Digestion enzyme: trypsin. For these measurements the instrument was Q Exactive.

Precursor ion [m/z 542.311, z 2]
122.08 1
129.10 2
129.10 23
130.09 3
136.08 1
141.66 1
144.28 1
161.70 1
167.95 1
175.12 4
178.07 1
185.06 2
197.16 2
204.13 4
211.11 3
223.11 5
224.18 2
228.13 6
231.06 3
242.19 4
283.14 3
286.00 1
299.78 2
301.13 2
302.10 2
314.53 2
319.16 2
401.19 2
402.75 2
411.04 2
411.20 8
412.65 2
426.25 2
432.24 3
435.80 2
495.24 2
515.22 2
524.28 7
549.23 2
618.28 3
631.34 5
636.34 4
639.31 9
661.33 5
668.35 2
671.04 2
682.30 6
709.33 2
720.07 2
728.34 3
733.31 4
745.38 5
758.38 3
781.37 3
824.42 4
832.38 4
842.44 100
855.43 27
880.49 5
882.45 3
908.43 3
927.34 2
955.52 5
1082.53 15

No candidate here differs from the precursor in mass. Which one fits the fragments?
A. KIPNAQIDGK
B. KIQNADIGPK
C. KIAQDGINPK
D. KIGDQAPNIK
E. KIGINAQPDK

KIPNAQIDGK, labeled A.

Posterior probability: 0.99
Explained peaks: {"129.10": "y1-H2O", "130.09": "y1-NH3", "204.13": "y2", "224.18": "b2-H2O", "242.19": "b2", "283.14": "internal-PNA", "319.16": "y3", "411.20": "internal-PNAQ", "432.24": "y4", "524.28": "internal-PNAQI", "631.34": "y6", "639.31": "internal-PNAQID", "745.38": "y7", "824.42": "y8-H2O", "842.44": "y8", "880.49": "b8", "955.52": "y9"}